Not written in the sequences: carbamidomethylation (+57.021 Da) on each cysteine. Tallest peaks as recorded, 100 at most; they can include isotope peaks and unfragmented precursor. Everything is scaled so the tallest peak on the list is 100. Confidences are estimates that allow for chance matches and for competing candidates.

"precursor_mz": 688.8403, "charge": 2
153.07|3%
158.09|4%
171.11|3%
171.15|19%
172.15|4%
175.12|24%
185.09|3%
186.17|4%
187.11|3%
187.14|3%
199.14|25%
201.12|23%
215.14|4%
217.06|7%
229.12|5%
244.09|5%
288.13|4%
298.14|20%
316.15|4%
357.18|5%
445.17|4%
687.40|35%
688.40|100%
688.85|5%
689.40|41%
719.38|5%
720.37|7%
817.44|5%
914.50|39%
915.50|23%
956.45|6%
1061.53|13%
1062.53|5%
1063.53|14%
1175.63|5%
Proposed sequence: DLSM[+15.9949]PGSGLGGIEK
Estimated confidence: probable
Modified residues: oxidation on M4
Chemical formula: C57H97N15O22S
Theoretical neutral mass: 1375.6653 Da
Precursor mass error: +0.5 ppm
Share of listed intensity explained: 31%
Backbone bonds with an ion: 4 of 13
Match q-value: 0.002
From protein: Glutamate synthase, small subunit (gltD, Q5LLZ4)
Protein's organism: Ruegeria pomeroyi
Measured neutral mass: 1375.666 Da
Order not shown by the fragments: D1-L2, G6-K14
Fragment ions: 171.11 is internal-GL, 201.12 is a2+, 229.12 is b2+, 298.14 is b3-H2O+, 316.15 is b3+, 357.18 is internal-GGIE, 445.17 is b4-H2O+, 817.44 is y9+, 914.50 is y10+, 915.50 is y10+ isotope, 1061.53 is y11+, 1062.53 is y11+ isotope

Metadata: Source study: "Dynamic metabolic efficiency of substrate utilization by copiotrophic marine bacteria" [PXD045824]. The study covers Alteromonas macleodii and Ruegeria pomeroyi DSS-3. Experimental condition: strain: DSS-3; material: cells; medium: acetate. Proteins were subjected to digestion with trypsin. Data acquired on Orbitrap Fusion.